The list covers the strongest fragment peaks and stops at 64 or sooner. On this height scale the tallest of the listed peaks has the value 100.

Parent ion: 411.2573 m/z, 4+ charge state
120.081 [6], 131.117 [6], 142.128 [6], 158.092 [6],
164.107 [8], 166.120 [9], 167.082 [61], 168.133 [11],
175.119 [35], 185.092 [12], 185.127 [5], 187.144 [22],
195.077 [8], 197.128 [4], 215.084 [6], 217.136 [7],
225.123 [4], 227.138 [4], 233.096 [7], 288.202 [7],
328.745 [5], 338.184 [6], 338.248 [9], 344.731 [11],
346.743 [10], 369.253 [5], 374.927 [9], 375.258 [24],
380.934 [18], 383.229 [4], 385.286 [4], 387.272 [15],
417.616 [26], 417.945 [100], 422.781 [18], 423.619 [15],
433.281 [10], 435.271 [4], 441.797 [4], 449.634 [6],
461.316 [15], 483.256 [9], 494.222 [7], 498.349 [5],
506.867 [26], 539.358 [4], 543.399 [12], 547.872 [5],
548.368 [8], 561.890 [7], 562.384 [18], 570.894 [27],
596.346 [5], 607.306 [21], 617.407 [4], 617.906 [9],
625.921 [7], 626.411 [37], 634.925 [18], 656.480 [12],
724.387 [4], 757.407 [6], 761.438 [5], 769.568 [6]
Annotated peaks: 175.12 y1, 288.20 y2, 387.27 y3, 543.40 y4, 656.48 y5, 328.75 y5^2, 769.57 y6, 385.29 y6^2, 506.87 y8^2, 338.25 y8^3, 570.89 y9^2, 380.93 y9^3, 634.93 y10^2, 423.62 y10^3, 461.32 y11^3, 158.09 y1-17, 498.35 y8-17^2, 561.89 y9-18^2, 562.38 y9-17^2, 625.92 y10-18^2, 626.41 y10-17^2, 233.10 a2
Peptide call: EMLQQSK(me2)ILK(me2)VIR
Conf.: 90%
Elemental formula: C74H136N20O19S; Theoretical neutral mass: 1641.0011 Da; Precursor mass error: -0.6 ppm; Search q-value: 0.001; Precursor neutral mass: 1641.000 Da; Residues the ladder does not order: E1-M2, S6-K7

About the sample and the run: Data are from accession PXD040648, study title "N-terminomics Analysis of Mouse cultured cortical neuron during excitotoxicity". The sample was taken from Mus musculus. The study asks which neuronal proteins are proteolytically processed during glutamate-induced excitotoxicity, using N-terminomics (TAILS) on cultured mouse cortical neurons. Untreated neurons and neurons treated with 100 µM glutamate, with or without 20 µM calpeptin, for 30 or 240 min were differentially dimethyl-labelled and combined 1:1, in three biological replicates. These runs appear to be fractions of a calpeptin plus glutamate, 240 min, replicate 3 mix. Recorded for this sample: strain: C57BL/6; material: primary cortical neurons (embryonic, 7 days in vitro); medium: neurobasal medium with B27; extract: N-terminal peptide enrichment (TAILS); fraction: fraction 2. The peptides come from proteins digested with trypsin. Fragmentation by HCD; spectra measured on LTQ Orbitrap.